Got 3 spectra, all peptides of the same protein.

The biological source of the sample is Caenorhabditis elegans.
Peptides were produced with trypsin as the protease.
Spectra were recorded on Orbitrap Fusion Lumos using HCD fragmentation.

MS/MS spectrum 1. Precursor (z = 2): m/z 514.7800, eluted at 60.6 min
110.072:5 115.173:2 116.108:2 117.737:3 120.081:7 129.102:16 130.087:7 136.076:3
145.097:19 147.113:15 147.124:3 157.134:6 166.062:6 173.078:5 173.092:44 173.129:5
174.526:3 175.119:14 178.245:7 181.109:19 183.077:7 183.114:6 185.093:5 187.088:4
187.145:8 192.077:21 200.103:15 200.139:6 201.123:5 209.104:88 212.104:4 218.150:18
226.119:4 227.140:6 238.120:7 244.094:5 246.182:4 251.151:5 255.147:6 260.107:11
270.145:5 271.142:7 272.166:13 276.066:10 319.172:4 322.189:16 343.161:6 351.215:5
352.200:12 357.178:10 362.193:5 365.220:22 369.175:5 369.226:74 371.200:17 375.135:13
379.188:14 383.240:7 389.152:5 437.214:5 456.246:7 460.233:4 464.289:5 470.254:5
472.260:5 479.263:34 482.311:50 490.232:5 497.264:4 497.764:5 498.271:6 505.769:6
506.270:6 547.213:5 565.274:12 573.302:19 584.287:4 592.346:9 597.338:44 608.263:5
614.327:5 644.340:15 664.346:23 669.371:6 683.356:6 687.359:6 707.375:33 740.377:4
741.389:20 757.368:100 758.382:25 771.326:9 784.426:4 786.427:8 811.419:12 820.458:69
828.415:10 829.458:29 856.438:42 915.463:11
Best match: AHIDQVFAK - 99%
Assigned peaks:
  147.113 y1
  218.150 y2
  365.220 y3
  464.289 y4
  592.346 y5
  707.375 y6
  820.458 y7
  479.263 y8²⁺
  209.104 b2
  322.189 b3
  437.214 b4
  565.274 b5
  664.346 b6
  811.419 b7
  129.102 y1-H2O
  130.087 y1-NH3
  200.139 y2-H2O
  201.123 y2-NH3
  470.254 y8-H2O²⁺
  181.109 a2
  506.270 p-NH3²⁺
  343.161 int. DQV
  357.178 int. IDQ
  456.246 int. IDQV
  490.232 int. DQVF
  110.072 immonium H
  120.081 immonium F
Further peaks fit a co-eluting peptide: TAVC(cam)DIPPR [z=2] - b2 173.092, y1 175.119, y3 369.226, y4 482.311, y5 597.338, y6 757.368, y7 856.438

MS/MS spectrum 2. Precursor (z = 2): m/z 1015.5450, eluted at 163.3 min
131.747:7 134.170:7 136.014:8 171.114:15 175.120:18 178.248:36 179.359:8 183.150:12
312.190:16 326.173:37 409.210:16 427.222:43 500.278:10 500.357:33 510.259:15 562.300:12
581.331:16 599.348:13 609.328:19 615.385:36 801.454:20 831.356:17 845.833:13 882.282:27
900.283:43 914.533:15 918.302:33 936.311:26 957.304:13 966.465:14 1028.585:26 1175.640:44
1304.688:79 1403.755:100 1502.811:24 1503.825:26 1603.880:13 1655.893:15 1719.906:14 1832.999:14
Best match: TPLDTVVEFNIADDLLVR - 99%
Assigned peaks:
  175.120 y1
  500.357 y4
  615.385 y5
  801.454 y7
  914.533 y8
  1028.585 y9
  1175.640 y10
  1304.688 y11
  1403.755 y12
  1502.811 y13
  1603.880 y14
  312.190 b3
  427.222 b4
  409.210 b4-H2O
  510.259 b5-H2O
  609.328 b6-H2O
  171.114 a2
  326.173 int. PLD
  1503.825 y13 iso1

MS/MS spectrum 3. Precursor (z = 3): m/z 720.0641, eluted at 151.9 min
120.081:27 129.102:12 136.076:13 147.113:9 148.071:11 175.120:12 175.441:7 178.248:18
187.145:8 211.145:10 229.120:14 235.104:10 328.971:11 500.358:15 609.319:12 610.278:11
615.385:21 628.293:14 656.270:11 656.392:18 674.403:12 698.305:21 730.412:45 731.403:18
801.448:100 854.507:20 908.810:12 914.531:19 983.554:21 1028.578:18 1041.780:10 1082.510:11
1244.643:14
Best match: KTPLDTVVEFNIADDLLVR - 99%
Assigned peaks:
  175.120 y1
  500.358 y4
  615.385 y5
  730.412 y6
  801.448 y7
  914.531 y8
  1028.578 y9
  854.507 b8
  983.554 b9
  1244.643 b11
  211.145 int. PL
  229.120 int. LD
  120.081 immonium F

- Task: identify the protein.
  Adenylate kinase (let-754, P34346).

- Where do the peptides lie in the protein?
  KTPLDTVVEFNIADDLLVR (130-148), TPLDTVVEFNIADDLLVR (131-148), AHIDQVFAK (232-240).

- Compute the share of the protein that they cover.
  28 of its 251 residues (11%).